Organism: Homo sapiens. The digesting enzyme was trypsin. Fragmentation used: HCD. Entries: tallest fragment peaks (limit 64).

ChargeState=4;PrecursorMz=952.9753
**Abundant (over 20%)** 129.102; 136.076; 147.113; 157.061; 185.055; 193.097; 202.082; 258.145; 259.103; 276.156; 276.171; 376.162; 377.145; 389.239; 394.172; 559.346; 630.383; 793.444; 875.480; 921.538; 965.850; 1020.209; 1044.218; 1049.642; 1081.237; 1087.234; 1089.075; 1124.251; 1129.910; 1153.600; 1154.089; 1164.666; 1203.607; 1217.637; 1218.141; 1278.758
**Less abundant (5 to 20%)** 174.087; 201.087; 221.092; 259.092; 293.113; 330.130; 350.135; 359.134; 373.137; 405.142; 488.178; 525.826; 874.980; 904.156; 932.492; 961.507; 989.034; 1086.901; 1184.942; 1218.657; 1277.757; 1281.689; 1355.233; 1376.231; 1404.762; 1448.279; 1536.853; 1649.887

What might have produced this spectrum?
  SNGYEEAYSVFKKEAELDVNEELDKKYAGLLEK (confident, 99%)

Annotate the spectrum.
129.102 -> y1-H2O; 136.076 -> Y immonium; 147.113 -> y1; 174.087 -> a2; 185.055 -> b2-NH3; 193.097 -> int. GY-CO; 201.087 -> int. EA; 202.082 -> b2; 221.092 -> int. GY; 258.145 -> y2-H2O; 259.092 -> int. EE; 259.103 -> b3; 276.156 -> y2; 276.171 -> int. FK; 293.113 -> int. YE; 330.130 -> int. EEA; 350.135 -> int. GYE; 373.137 -> int. NEE; 389.239 -> y3; 405.142 -> b4-NH3; 559.346 -> y5; 630.383 -> y6; 793.444 -> y7; 874.980 -> y15^2; 875.480 -> y15^2 isotope; 921.538 -> y8; 932.492 -> y16^2; 965.850 -> y25^3; 989.034 -> y17^2; 1020.209 -> y26^3; 1049.642 -> y9; 1086.901 -> y28^3; 1087.234 -> y28^3 isotope; 1089.075 -> y19^2; 1129.910 -> y29^3; 1153.600 -> y20^2; 1164.666 -> y10; 1217.637 -> y21^2; 1218.141 -> y21^2 isotope; 1277.757 -> y11; 1278.758 -> y11 isotope; 1281.689 -> y22^2; 1355.233 -> y23^2; 1404.762 -> y24^2; 1448.279 -> y25^2; 1649.887 -> y14